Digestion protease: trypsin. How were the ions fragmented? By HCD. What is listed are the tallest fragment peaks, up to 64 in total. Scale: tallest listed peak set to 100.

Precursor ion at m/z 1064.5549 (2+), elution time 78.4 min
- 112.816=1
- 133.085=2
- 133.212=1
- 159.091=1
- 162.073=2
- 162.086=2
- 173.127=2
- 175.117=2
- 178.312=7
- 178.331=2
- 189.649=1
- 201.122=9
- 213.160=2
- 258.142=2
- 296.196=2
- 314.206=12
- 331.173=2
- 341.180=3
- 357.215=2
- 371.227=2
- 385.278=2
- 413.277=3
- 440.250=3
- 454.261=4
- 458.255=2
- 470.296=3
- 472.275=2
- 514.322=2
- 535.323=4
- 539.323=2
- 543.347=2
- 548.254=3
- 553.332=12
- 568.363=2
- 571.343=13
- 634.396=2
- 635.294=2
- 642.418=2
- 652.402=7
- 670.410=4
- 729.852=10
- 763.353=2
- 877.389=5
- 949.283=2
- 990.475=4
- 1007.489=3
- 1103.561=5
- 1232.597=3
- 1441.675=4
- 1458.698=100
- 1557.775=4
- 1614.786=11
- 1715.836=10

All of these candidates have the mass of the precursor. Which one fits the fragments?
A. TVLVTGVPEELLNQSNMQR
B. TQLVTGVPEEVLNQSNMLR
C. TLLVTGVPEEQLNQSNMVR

A

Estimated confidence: 0.99
What each peak is: 175.117 [y(1)]; 548.254 [y(4)]; 635.294 [y(5)]; 763.353 [y(6)]; 877.389 [y(7)]; 990.475 [y(8)]; 1103.561 [y(9)]; 1232.597 [y(10)]; 1458.698 [y(12)]; 729.852 [y(12)^2+]; 1557.775 [y(13)]; 1614.786 [y(14)]; 1715.836 [y(15)]; 201.122 [b(2)]; 314.206 [b(3)]; 413.277 [b(4)]; 514.322 [b(5)]; 571.343 [b(6)]; 670.410 [b(7)]; 1441.675 [y(12)-17]; 296.196 [b(3)-18]; 553.332 [b(6)-18]; 652.402 [b(7)-18]; 173.127 [a(2)]; 385.278 [a(4)]; 543.347 [a(6)]; 642.418 [a(7)]; 213.160 [int VL]; 258.142 [int VTG]; 357.215 [int VTGV]; 371.227 [int LVTG]